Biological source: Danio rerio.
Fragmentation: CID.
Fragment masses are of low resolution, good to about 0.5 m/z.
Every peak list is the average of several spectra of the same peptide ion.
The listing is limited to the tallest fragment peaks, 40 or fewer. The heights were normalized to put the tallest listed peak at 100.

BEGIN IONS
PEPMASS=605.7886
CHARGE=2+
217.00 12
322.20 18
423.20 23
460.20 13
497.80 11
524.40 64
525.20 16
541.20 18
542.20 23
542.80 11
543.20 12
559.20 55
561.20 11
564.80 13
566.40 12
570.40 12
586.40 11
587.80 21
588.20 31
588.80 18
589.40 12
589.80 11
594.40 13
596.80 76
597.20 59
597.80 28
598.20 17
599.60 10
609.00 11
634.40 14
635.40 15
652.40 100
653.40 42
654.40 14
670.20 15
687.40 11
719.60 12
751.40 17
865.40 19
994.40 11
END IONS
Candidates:
1) TDENVQTTFR (secure, 99%)
Mods: none; Elemental formula: C50H79N15O20; Monoisotopic mass: 1209.5626 Da; Explained intensity: 58%; Bond coverage: 7 of 9
Annotated peaks:
y5 652.40
precursor-H2O 2+ 596.80
y4 524.40
b5 559.20
y5 13C 653.40
y3 423.20
b5-NH3 542.20
y7 865.40
b5-H2O 541.20
y2 322.20
y6 751.40
b6-NH3 670.20
b4 460.20
b2 217.00
y8 2+ 497.80
b6 687.40
y8 994.40